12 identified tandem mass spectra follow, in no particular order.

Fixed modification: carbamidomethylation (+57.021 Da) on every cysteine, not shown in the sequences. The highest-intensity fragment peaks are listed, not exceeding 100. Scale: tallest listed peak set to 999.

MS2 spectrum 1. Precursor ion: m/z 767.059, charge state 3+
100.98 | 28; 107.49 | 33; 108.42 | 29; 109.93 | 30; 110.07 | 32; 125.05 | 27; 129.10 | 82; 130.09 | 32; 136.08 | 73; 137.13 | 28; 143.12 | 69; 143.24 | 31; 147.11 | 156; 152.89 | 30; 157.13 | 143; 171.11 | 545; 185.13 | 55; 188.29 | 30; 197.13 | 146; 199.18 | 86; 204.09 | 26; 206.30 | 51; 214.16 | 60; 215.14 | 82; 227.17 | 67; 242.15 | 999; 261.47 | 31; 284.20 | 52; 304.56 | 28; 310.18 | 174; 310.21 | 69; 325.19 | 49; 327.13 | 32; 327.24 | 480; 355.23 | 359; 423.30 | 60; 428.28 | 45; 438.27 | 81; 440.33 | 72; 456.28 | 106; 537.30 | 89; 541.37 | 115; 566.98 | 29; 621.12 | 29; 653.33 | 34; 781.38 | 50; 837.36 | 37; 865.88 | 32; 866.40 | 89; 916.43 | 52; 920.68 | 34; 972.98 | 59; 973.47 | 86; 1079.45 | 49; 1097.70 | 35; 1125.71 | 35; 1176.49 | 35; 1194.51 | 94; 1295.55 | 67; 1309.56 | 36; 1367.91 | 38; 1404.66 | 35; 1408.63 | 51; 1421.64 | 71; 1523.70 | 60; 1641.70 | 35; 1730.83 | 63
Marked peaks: {"110.07": "H immonium", "129.10": "y1-18", "130.09": "y1-17", "136.08": "Y immonium", "143.12": "a2", "147.11": "y1", "157.13": "AI-28 internal", "171.11": "b2", "185.13": "AI internal", "197.13": "LT-18 internal", "199.18": "IL-28 internal", "214.16": "a3", "215.14": "LT internal", "227.17": "IL internal", "242.15": "b3", "310.18": "y2", "327.13": "PND internal", "327.24": "a4", "355.23": "b4", "537.30": "y4", "781.38": "y6", "916.43": "y15^2", "972.98": "y16^2", "1404.66": "y11"}
Top candidate: LGAILTPNDGRCHLEDNLYK
Chance of being right: 90%
Bond coverage: 9 of 19
Measured neutral mass: 2298.155 Da

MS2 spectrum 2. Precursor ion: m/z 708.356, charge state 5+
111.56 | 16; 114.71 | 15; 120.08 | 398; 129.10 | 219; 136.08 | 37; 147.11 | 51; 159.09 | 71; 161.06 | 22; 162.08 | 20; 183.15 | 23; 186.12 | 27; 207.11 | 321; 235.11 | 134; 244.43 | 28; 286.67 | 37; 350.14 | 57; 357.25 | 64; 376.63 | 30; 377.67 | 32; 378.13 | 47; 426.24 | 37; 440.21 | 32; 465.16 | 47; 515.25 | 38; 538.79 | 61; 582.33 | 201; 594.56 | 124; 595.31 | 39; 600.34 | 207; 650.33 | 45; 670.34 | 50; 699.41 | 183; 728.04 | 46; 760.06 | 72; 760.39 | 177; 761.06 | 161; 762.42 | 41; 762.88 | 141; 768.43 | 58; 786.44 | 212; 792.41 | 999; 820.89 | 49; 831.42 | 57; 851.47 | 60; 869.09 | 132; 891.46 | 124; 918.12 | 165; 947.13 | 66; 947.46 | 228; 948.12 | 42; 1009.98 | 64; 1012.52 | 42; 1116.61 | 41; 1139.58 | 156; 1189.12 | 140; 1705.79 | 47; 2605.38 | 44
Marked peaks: {"120.08": "F immonium", "129.10": "y1-18", "147.11": "y1", "159.09": "W immonium", "186.12": "KG internal", "207.11": "SF-28 internal", "235.11": "SF internal", "350.14": "SFD internal", "357.25": "y3", "378.13": "FDD internal", "465.16": "SFDD internal", "538.79": "y10^2", "582.33": "b6-18", "600.34": "b6", "670.34": "b13-18^2", "699.41": "b7", "760.06": "y21^3", "760.39": "y21^3 M+1", "762.42": "y7", "762.88": "y13^2", "768.43": "b8-18", "786.44": "b8", "792.41": "y22^3", "869.09": "y24^3", "891.46": "y8", "918.12": "y25^3", "947.13": "y26^3", "1139.58": "y21^2"}
Top candidate: LKGEATVSFDDPPSAKAAIDWFDGKEFSGNPIK
Chance of being right: 90%
Bond coverage: 12 of 32
Measured neutral mass: 3536.744 Da

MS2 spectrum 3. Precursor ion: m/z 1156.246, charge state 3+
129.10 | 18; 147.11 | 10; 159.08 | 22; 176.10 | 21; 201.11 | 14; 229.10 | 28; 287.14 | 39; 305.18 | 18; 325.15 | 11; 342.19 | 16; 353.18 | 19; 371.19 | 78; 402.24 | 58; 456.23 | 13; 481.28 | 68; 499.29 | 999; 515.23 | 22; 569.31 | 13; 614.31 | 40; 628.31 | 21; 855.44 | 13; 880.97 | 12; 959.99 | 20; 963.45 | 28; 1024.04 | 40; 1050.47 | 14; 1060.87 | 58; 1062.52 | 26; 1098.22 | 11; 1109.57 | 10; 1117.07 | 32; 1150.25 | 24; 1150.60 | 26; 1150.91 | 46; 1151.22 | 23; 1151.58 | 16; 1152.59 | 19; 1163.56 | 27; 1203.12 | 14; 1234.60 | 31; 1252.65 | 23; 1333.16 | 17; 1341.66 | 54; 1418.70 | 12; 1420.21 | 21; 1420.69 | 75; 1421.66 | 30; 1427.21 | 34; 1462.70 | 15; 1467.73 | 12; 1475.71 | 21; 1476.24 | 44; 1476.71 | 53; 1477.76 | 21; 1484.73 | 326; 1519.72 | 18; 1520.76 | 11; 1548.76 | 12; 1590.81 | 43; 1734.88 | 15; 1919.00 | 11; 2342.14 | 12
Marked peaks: {"129.10": "y1-18", "147.11": "y1", "159.08": "b2", "201.11": "PM-28 internal", "229.10": "PM internal", "287.14": "b3", "305.18": "y3", "342.19": "PMI internal", "353.18": "PPSA internal", "402.24": "y4", "456.23": "PMIN internal", "481.28": "y5-18", "499.29": "y5", "515.23": "b5", "569.31": "PMINL internal", "614.31": "y6", "628.31": "b6", "855.44": "b8", "959.99": "b17^2", "963.45": "y9", "1024.04": "b18^2", "1060.87": "y29^3", "1062.52": "y10", "1117.07": "b20^2", "1150.25": "precursor-18^3", "1152.59": "b21^2", "1163.56": "y11", "1203.12": "b22^2", "1252.65": "b23^2", "1418.70": "b26-17^2", "1420.21": "y26^2", "1427.21": "b26^2", "1475.71": "b27-18^2", "1484.73": "b27^2", "1519.72": "b13", "1548.76": "y15", "1590.81": "y29^2"}
Top candidate: TGQPMINLYTDRETGKLKGEATVSFDDPPSAK
Chance of being right: 99%
Bond coverage: 17 of 31
Measured neutral mass: 3465.716 Da

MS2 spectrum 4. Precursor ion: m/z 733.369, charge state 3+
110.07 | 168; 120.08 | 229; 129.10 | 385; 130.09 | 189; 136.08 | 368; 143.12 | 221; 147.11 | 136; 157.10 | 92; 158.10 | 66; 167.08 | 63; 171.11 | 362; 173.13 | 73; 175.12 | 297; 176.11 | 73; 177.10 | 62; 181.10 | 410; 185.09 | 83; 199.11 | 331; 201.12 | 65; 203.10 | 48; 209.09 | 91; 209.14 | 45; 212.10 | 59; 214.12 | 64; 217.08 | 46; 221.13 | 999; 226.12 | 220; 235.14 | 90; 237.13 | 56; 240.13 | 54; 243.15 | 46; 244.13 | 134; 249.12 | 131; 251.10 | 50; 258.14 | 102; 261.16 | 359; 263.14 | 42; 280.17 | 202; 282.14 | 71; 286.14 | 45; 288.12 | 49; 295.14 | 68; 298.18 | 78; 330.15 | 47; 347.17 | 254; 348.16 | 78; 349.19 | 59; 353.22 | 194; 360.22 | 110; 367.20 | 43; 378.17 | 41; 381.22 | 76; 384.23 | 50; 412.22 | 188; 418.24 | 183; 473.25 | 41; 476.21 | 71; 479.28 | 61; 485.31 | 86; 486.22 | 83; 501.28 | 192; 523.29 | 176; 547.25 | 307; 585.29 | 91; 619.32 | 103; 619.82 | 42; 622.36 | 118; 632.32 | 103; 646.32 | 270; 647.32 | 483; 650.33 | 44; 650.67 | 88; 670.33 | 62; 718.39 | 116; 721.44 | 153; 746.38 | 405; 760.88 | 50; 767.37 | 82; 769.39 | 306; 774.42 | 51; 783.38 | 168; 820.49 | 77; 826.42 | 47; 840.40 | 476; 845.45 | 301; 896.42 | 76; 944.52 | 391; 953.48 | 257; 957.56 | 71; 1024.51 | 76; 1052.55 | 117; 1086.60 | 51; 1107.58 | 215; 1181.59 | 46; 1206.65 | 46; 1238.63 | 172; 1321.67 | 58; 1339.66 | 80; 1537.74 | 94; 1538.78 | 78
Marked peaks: {"110.07": "H immonium", "120.08": "F immonium", "175.12": "y1", "221.13": "a2", "249.12": "b2", "280.17": "PTV-18 internal", "286.14": "GEV internal", "288.12": "TGE internal", "298.18": "PTV internal", "330.15": "y3-17", "347.17": "y3", "412.22": "PTVN internal", "476.21": "y4", "486.22": "PTTGE internal", "547.25": "y5", "585.29": "PTTGEV internal", "619.82": "y12^2", "646.32": "y6", "647.32": "y6 M+1", "650.33": "y19^3", "650.67": "y19^3 M+1", "670.33": "y13^2", "760.88": "y15-17^2", "769.39": "y15^2", "783.38": "y7", "826.42": "y16^2", "840.40": "y8", "953.48": "y9", "1052.55": "y10", "1181.59": "y11", "1238.63": "y12", "1339.66": "y13"}
Top candidate: TFPTVNPTTGEVIGHVAEGDR via the M+1 peak
Chance of being right: 90%
Bond coverage: 15 of 20
Measured neutral mass: 2197.085 Da (M+1 peak)

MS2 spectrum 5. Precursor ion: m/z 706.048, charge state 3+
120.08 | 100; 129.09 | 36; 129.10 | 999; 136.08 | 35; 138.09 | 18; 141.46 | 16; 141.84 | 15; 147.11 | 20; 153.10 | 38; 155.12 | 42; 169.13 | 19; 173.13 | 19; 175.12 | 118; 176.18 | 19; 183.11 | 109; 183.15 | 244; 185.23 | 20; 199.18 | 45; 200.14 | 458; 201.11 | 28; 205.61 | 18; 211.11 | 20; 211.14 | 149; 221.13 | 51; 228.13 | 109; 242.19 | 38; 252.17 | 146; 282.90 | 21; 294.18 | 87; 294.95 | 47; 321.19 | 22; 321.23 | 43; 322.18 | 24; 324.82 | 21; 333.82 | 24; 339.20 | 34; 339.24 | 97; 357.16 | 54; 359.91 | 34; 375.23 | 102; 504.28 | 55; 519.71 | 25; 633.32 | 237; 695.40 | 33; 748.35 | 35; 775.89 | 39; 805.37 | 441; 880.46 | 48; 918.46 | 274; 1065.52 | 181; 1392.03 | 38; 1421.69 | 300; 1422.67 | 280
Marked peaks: {"120.08": "F immonium", "175.12": "y1", "183.15": "PI-28 internal", "200.14": "a2", "211.11": "b2-17", "211.14": "PI internal", "228.13": "b2", "242.19": "LK internal", "339.20": "b3-17", "339.24": "LKP internal", "357.16": "PMQ internal", "375.23": "y3", "504.28": "y4", "633.32": "y5", "695.40": "PIKPMQ internal", "748.35": "y6", "805.37": "y7", "880.46": "y15^2", "918.46": "y8", "1065.52": "y9", "1421.69": "y12"}
Top candidate: NLKPIKPMQFLGDEETVR via the M+1 peak
Chance of being right: 90%
Bond coverage: 11 of 17
Measured neutral mass: 2115.122 Da (M+1 peak)

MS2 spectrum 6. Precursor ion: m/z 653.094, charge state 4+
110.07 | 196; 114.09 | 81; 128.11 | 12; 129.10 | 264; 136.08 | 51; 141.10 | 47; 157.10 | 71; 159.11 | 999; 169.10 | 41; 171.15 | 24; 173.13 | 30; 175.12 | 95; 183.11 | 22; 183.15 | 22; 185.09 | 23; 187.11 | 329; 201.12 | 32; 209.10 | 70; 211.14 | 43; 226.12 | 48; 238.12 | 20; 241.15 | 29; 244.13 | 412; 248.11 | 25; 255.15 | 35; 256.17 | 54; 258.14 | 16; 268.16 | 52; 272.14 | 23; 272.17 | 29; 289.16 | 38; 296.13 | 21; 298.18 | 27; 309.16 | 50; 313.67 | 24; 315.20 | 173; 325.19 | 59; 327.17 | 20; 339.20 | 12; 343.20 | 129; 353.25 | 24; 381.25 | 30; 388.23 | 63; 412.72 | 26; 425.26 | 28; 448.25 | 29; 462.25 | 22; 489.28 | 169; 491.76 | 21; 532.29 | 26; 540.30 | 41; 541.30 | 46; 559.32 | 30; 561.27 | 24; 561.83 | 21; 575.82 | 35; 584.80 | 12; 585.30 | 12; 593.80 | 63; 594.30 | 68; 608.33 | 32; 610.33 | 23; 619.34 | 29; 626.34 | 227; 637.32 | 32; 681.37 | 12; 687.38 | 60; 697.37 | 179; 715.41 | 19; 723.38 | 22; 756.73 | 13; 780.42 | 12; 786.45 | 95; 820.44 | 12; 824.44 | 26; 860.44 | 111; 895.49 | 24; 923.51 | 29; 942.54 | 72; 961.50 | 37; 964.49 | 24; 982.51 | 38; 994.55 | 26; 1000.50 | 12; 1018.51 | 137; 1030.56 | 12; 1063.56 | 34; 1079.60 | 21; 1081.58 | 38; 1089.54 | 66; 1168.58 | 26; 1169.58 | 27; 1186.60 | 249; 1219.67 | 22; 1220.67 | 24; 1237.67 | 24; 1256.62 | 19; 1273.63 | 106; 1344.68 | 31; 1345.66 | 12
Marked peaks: {"110.07": "H immonium", "129.10": "VG-28 internal", "136.08": "Y immonium", "157.10": "VG internal", "159.11": "a2", "169.10": "b2-18", "173.13": "VT-28 internal", "175.12": "y1", "183.11": "VT-18 internal", "185.09": "SP internal", "187.11": "b2", "201.12": "VT internal", "209.10": "HA internal", "226.12": "b3-18", "244.13": "b3", "256.17": "VGV internal", "272.14": "y2-17", "289.16": "y2", "296.13": "HAS internal", "313.67": "y5^2", "315.20": "a4", "325.19": "b4-18", "327.17": "ASPA internal", "343.20": "b4", "388.23": "y3", "489.28": "y4", "561.27": "PAGTYA internal", "584.80": "y11-18^2", "585.30": "y11-18^2 M+1", "593.80": "y11^2", "594.30": "y11^2 M+1", "608.33": "y5-18", "626.34": "y5", "637.32": "y12^2", "697.37": "y6", "723.38": "y20^3", "860.44": "y7", "961.50": "y8", "1000.50": "y9-18", "1018.51": "y9", "1089.54": "y10", "1168.58": "y11-18", "1169.58": "y11-18 M+1", "1186.60": "y11", "1273.63": "y12", "1344.68": "y13"}
Top candidate: SVGVVTTTRVQHASPAGTYAHTVNR
Chance of being right: 99%
Bond coverage: 17 of 24
Measured neutral mass: 2608.347 Da

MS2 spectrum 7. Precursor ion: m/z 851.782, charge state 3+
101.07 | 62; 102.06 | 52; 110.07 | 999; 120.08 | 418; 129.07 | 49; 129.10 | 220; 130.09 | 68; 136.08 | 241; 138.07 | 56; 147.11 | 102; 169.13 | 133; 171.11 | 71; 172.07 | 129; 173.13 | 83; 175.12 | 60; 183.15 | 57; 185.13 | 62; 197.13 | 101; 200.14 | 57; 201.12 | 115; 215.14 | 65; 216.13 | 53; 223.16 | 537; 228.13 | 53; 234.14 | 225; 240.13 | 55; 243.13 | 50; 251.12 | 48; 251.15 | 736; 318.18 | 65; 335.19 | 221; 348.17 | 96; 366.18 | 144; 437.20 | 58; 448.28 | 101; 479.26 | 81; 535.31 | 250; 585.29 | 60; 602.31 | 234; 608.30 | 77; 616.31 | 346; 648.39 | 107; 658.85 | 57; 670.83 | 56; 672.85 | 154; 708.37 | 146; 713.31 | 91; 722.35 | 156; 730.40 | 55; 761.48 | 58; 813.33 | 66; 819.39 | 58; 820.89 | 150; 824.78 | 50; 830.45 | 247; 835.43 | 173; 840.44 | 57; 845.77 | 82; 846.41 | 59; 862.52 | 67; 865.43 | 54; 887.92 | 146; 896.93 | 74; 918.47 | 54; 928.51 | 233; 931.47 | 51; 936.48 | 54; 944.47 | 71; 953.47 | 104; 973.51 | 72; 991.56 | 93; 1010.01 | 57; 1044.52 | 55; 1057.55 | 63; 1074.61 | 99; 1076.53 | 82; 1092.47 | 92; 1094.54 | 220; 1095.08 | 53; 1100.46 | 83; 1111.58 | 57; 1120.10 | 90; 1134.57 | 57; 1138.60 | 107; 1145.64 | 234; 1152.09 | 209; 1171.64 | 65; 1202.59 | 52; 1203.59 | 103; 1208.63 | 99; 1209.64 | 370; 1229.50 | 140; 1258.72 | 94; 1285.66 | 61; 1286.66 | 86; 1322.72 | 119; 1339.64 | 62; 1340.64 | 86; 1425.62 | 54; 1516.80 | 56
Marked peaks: {"102.06": "E immonium", "110.07": "H immonium", "129.10": "y1-18", "130.09": "y1-17", "147.11": "y1", "173.13": "LS-28 internal", "185.13": "LA internal", "197.13": "IT-18 internal", "200.14": "NI-28 internal", "201.12": "LS internal", "215.14": "IT internal", "216.13": "y2-18", "223.16": "a2", "228.13": "NI internal", "234.14": "y2", "240.13": "b4^2", "243.13": "LE internal", "251.15": "b2", "335.19": "y3", "348.17": "b3-18", "366.18": "b3", "448.28": "y4", "479.26": "b4", "535.31": "y5", "608.30": "b5", "616.31": "b11^2", "648.39": "y6", "672.85": "b12^2", "708.37": "b13^2", "722.35": "b6", "730.40": "y13^2", "761.48": "y7", "830.45": "precursor-64^3", "835.43": "b7", "845.77": "precursor-18^3", "846.41": "b15^2", "862.52": "y8", "887.92": "b16-18^2", "896.93": "b16^2", "918.47": "b8-18", "936.48": "b8", "944.47": "b17-18^2", "953.47": "b17^2", "973.51": "y18^2", "991.56": "y9", "1010.01": "b18^2", "1044.52": "b19-18^2", "1074.61": "y10-64", "1076.53": "b10-18", "1094.54": "b10", "1120.10": "y21-64^2", "1138.60": "y10", "1145.64": "y11-64", "1152.09": "y21^2", "1208.63": "y22^2", "1209.64": "y11", "1258.72": "y12-64", "1322.72": "y12", "1516.80": "y14"}
Top candidate: HLDLENITTGHLAM[Oxidation]ETLLSLTSK
Chance of being right: 99%
Bond coverage: 22 of 22
Measured neutral mass: 2552.324 Da

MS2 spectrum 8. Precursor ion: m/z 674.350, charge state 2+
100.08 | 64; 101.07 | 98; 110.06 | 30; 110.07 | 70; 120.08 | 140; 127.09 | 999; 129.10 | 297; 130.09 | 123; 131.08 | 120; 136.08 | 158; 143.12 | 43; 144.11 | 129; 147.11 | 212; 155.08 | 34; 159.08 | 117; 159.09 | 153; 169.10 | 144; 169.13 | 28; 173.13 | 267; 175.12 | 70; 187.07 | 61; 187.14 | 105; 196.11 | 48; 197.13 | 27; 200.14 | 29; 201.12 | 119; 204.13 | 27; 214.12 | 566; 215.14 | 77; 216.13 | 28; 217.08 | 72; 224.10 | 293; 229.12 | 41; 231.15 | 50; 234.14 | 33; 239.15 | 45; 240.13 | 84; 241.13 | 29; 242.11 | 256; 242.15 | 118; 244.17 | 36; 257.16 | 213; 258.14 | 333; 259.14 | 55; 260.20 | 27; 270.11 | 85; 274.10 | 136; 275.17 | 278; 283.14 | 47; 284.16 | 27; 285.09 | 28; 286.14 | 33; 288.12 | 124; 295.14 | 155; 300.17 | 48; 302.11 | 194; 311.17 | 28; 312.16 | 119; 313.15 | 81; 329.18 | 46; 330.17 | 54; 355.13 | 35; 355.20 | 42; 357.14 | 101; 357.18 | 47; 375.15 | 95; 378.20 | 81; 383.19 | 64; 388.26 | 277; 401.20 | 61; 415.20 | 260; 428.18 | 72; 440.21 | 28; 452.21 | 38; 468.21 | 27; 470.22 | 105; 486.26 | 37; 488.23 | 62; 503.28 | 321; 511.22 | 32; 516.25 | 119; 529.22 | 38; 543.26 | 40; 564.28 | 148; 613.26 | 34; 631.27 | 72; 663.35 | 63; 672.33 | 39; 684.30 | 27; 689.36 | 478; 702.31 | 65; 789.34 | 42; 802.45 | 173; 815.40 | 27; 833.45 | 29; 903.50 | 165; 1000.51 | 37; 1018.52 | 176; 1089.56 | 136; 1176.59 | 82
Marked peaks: {"101.07": "Q immonium", "129.10": "y1-18", "130.09": "y1-17", "144.11": "a1", "147.11": "y1", "159.09": "W immonium", "231.15": "a2", "241.13": "b2-18", "242.11": "b2-17", "257.16": "y2-18", "258.14": "y2-17", "259.14": "b2", "270.11": "ADT-18 internal", "274.10": "SAD internal", "275.17": "y2", "288.12": "ADT internal", "312.16": "DTL-18 internal", "313.15": "b3-17", "330.17": "DTL internal", "357.18": "DIQ internal", "375.15": "SADT internal", "388.26": "y3", "401.20": "ADTL internal", "415.20": "LWD internal", "428.18": "b4-17", "486.26": "y4-17", "503.28": "y4", "516.25": "DTLW internal", "529.22": "b5-17", "543.26": "WDIQ internal", "672.33": "y5-17", "689.36": "y5", "802.45": "y6", "903.50": "y7", "1000.51": "y8-18", "1018.52": "y8", "1089.56": "y9", "1176.59": "y10"}
Top candidate: [Carbamyl]-KSADTLWDIQK
Chance of being right: 99%
Bond coverage: 10 of 10
Measured neutral mass: 1346.685 Da

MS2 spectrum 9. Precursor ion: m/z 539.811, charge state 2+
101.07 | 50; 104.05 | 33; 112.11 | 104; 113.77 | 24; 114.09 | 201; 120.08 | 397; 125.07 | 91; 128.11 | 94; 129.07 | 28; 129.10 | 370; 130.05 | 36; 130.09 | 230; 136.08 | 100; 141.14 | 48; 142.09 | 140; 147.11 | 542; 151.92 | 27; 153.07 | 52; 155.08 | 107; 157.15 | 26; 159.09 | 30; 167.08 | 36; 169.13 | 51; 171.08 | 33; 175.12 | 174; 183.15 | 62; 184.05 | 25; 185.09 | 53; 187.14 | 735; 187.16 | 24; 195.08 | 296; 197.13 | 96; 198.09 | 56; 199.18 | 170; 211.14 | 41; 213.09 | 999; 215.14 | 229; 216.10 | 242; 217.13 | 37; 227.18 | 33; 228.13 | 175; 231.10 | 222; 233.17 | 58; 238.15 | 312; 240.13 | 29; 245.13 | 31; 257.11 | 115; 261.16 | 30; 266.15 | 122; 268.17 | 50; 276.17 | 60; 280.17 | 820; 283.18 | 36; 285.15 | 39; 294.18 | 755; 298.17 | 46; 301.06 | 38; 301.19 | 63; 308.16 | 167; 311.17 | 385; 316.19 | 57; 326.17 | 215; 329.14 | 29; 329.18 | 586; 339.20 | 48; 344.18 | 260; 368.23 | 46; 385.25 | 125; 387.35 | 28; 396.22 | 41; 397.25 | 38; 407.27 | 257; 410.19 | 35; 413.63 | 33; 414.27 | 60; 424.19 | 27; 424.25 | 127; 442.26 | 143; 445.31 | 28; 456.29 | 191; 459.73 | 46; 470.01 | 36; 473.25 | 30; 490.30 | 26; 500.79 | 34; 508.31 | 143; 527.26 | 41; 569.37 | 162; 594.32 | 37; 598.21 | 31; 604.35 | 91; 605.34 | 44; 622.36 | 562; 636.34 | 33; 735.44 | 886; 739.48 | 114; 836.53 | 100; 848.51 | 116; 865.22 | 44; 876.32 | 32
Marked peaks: {"120.08": "F immonium", "129.10": "y1-18", "130.05": "b1", "130.09": "y1-17", "147.11": "y1", "187.14": "TL-28 internal", "197.13": "TL-18 internal", "198.09": "NT-18 internal", "199.18": "LI-28 internal", "213.09": "b2-18", "215.14": "TL internal", "216.10": "NT internal", "227.18": "LI internal", "228.13": "IN internal", "231.10": "b2", "233.17": "LF-28 internal", "261.16": "LF internal", "276.17": "y2-18", "294.18": "y2", "311.17": "INT-18 internal", "316.19": "a3", "326.17": "b3-18", "329.18": "INT internal", "344.18": "b3", "368.23": "y6^2", "407.27": "y3", "442.26": "TLIN internal", "490.30": "y4-18", "508.31": "y4", "604.35": "y5-18", "622.36": "y5", "735.44": "y6"}
Top candidate: [Acetyl]-STLINTLFK
Chance of being right: 99%
Bond coverage: 8 of 8
Measured neutral mass: 1077.607 Da

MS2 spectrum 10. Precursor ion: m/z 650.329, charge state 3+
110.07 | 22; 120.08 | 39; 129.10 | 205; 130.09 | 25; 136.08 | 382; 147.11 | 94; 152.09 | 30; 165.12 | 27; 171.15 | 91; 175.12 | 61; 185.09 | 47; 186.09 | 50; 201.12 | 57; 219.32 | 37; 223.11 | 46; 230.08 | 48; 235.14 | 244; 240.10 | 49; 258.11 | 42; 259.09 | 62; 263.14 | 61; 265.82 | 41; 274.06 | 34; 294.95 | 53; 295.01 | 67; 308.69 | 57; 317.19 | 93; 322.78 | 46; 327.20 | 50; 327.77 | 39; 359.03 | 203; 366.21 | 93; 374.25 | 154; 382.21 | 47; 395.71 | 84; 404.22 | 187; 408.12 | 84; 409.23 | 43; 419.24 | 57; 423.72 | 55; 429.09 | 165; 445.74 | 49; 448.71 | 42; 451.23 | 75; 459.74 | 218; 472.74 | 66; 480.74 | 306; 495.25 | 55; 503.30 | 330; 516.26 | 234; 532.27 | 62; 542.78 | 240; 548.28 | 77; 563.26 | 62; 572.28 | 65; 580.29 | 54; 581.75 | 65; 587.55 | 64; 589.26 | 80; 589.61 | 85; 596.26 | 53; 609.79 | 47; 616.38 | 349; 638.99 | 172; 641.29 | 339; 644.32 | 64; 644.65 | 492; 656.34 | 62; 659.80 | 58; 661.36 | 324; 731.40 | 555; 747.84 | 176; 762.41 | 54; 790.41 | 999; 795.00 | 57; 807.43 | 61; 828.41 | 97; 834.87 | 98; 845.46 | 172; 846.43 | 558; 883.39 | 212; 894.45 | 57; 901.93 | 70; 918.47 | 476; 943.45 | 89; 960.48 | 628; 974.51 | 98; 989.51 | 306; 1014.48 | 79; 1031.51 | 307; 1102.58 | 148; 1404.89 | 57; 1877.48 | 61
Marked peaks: {"129.10": "y1-18", "130.09": "y1-17", "136.08": "Y immonium", "147.11": "y1", "186.09": "AN internal", "201.12": "y2-17", "230.08": "ND internal", "235.14": "a2", "240.10": "EQ-18 internal", "258.11": "EQ internal", "263.14": "b2", "308.69": "y5^2", "366.21": "y6^2", "374.25": "y3", "395.71": "b6^2", "419.24": "b3", "423.72": "y7^2", "451.23": "b7-17^2", "459.74": "b7^2", "480.74": "y8^2", "495.25": "b8^2", "503.30": "y4", "516.26": "y9^2", "548.28": "b4", "580.29": "y10^2", "609.79": "b10^2", "616.38": "y5", "644.32": "precursor-18^3", "644.65": "precursor-17^3", "661.36": "b5", "731.40": "y6", "762.41": "a6", "790.41": "b6", "828.41": "y7-18", "846.43": "y7", "901.93": "b15^2", "918.47": "b7", "943.45": "y8-17", "960.48": "y8", "989.51": "b8", "1014.48": "y9-17", "1031.51": "y9"}
Top candidate: YVRELEQANDDLERAK
Chance of being right: 99%
Bond coverage: 13 of 15
Measured neutral mass: 1947.965 Da

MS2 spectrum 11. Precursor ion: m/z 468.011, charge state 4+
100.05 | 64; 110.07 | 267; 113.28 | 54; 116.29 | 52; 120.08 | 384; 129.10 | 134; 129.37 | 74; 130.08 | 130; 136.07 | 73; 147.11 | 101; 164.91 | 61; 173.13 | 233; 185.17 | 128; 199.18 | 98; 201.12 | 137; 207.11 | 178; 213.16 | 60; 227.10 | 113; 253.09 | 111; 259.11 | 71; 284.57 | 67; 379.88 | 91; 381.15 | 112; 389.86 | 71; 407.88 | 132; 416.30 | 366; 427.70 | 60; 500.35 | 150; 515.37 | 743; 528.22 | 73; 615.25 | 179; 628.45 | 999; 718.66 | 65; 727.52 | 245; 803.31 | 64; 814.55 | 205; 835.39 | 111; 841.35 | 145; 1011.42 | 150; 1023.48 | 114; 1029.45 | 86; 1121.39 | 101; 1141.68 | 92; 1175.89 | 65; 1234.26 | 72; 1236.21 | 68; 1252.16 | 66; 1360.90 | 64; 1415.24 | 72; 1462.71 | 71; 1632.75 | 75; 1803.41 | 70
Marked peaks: {"110.07": "H immonium", "120.08": "F immonium", "129.10": "y1-18", "130.08": "y1-17", "147.11": "y1", "173.13": "a2", "185.17": "VL-28 internal", "201.12": "b2", "213.16": "VL internal", "227.10": "PE internal", "253.09": "HD internal", "381.15": "QHD internal", "416.30": "y3", "515.37": "y4", "528.22": "FQHD internal", "628.45": "y5", "727.52": "y6", "814.55": "y7", "1141.68": "y10"}
Top candidate: LSFQHDPETSVLVLRK
Chance of being right: 99%
Bond coverage: 8 of 15
Measured neutral mass: 1868.015 Da

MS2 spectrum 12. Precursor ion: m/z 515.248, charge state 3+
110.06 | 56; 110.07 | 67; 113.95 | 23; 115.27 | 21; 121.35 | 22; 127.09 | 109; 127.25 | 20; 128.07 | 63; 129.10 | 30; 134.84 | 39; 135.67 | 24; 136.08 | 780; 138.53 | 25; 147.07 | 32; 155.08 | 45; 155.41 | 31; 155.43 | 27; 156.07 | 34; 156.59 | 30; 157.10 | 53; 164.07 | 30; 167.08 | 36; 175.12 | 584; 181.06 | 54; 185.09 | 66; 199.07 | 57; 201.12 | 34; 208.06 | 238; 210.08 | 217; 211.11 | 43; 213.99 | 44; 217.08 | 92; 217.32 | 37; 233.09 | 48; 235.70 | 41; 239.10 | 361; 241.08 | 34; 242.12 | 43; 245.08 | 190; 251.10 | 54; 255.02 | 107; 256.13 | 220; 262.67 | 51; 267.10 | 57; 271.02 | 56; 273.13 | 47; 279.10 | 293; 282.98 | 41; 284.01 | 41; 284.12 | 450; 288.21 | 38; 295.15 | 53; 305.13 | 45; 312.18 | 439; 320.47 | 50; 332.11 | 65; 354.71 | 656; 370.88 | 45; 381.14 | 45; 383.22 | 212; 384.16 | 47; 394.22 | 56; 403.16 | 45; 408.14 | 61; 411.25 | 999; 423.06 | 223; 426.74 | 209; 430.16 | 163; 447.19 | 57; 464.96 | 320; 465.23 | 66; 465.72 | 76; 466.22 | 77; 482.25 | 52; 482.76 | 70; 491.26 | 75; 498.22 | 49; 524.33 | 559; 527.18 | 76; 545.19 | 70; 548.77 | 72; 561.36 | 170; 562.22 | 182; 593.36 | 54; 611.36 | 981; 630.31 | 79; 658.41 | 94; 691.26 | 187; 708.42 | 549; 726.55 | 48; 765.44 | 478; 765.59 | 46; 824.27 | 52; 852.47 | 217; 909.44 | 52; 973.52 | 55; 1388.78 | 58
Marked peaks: {"110.07": "H immonium", "127.09": "GP-28 internal", "136.08": "Y immonium", "155.08": "GP internal", "156.59": "y2^2", "157.10": "PS-28 internal", "167.08": "PS-18 internal", "175.12": "y1", "185.09": "PS internal", "201.12": "SI internal", "217.08": "DE-28 internal", "242.12": "GPS internal", "245.08": "DE internal", "251.10": "YD-28 internal", "262.67": "y4^2", "279.10": "YD internal", "295.15": "y2-17", "312.18": "y2", "354.71": "y6^2", "383.22": "y7^2", "394.22": "y3-17", "408.14": "EYD internal", "411.25": "y3", "524.33": "y4", "593.36": "y5-18", "611.36": "y5", "708.42": "y6", "765.44": "y7"}
Top candidate: [Carbamyl]-QEYDEAGPSIVHR
Chance of being right: 99%
Bond coverage: 7 of 12
Measured neutral mass: 1542.722 Da

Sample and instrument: Material from Homo sapiens was analysed. Protein cleavage by trypsin. These are HCD spectra.